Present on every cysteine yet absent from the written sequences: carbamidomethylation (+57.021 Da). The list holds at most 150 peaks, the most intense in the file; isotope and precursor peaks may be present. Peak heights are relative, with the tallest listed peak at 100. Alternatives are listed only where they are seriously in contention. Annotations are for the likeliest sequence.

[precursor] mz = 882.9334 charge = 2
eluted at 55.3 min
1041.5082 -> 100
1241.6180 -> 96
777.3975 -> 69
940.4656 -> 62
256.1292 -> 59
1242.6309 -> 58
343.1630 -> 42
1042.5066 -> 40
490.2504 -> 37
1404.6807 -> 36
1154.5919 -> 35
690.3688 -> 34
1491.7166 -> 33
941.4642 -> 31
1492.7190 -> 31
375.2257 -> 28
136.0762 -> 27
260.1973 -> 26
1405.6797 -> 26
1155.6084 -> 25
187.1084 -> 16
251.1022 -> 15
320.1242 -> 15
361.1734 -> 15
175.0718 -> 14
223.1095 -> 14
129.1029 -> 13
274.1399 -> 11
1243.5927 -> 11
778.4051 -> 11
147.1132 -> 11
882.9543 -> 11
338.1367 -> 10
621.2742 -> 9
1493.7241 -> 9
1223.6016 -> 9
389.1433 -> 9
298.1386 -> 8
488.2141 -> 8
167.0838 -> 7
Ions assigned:
147.1132: y1 +K
260.1973: y2 +I
375.2257: y3 +D
490.2504: y4 +D
690.3688: y6 +SI
777.3975: y7 +S
940.4656: y8 +Y
1041.5082: y9 +T
1154.5919: y10 +L
1241.6180: y11 +S
1404.6807: y12 +Y
1491.7166: y13 +S
175.0718: b2 +SS
274.1399: b3 +V
361.1734: b4 +S
129.1029: y1-H2O
1223.6016: y11-H2O
256.1292: b3-H2O
343.1630: b4-H2O
187.1084: int(SV)
223.1095: int(SY-CO)
251.1022: int(SY)
320.1242: int(SYS-H2O)
338.1367: int(SYS)
136.0762: immonium Y
778.4051: y7 isotope
941.4642: y8 isotope
1042.5066: y9 isotope
1242.6309: y11 isotope
1405.6797: y12 isotope
1492.7190: y13 isotope
1493.7241: y13 2nd isotope
Leading candidate: SSVSYSLTYSSIDDIK [99%]
Modifications: none
Calculated mass: 1763.8465 Da
Precursor mass error: +3.2 ppm
Bond coverage: 13 of 15
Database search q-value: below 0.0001
Protein: Outer membrane protein assembly factor BamA (bamA, Q57CY5)
Location: 575-590
Species: Brucella abortus
Observed mass: 1763.852 Da

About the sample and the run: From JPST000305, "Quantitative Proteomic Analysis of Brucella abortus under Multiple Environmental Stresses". Sample species: Brucella abortus. Brucella abortus was exposed for 3 h to seven single stresses (serum, nutrient starvation, acid/heat/salt/osmotic, peroxide/nitric oxide, oxygen deficiency, iron limitation, polymyxin B) and a combined multi-stress, then compared with a control grown in tryptic soy broth. Label-free proteomics quantified the proteome changes, with two biological and two technical replicates per condition. The sample: strain: 104-M; material: cells. Digestion: trypsin. The mass spectrometer was Q Exactive.